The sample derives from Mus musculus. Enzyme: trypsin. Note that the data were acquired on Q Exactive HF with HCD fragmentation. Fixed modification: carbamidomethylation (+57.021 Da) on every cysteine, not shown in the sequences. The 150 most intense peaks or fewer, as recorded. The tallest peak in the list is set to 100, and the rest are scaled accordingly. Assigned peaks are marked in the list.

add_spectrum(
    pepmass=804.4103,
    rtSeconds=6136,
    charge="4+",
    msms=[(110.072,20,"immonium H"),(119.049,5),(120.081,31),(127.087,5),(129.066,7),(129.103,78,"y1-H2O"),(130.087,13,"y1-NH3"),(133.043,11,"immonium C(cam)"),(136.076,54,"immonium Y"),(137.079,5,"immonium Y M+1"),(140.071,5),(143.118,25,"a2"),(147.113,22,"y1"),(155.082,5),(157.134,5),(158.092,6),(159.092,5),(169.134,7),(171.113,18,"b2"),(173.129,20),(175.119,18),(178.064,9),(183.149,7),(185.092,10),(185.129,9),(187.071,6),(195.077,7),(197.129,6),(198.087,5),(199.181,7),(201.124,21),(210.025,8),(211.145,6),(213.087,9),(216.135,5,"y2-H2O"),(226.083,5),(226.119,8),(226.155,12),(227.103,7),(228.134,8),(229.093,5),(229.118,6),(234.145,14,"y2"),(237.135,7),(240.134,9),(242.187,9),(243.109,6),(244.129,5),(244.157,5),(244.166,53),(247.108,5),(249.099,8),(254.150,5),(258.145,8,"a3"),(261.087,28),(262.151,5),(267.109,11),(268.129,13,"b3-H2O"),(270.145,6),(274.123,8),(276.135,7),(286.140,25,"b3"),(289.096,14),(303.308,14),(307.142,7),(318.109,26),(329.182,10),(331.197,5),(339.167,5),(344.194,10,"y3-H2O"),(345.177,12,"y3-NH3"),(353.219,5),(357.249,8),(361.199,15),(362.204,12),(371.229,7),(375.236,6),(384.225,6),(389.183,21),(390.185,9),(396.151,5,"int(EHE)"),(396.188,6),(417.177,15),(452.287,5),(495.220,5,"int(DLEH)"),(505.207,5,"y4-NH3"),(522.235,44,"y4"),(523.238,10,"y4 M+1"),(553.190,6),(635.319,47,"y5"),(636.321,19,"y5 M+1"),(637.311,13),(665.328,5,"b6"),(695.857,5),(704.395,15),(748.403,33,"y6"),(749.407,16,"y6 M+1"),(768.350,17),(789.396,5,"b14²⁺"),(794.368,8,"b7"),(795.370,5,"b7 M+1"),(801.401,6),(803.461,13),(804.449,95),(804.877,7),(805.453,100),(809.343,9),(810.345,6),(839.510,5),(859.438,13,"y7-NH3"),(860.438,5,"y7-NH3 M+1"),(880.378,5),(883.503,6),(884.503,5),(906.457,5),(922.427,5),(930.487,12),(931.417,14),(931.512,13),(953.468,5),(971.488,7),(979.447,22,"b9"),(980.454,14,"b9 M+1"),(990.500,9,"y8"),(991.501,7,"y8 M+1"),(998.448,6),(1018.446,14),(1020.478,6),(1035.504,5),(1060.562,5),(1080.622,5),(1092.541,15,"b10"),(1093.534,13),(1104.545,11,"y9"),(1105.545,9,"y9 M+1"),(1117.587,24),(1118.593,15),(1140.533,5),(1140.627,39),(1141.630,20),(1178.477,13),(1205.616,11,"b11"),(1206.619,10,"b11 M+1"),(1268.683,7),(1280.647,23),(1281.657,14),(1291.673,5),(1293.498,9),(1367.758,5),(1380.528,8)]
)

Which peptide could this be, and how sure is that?
VADLEHENALLKDEKEYLNNQILCQSK
Certainty: 99%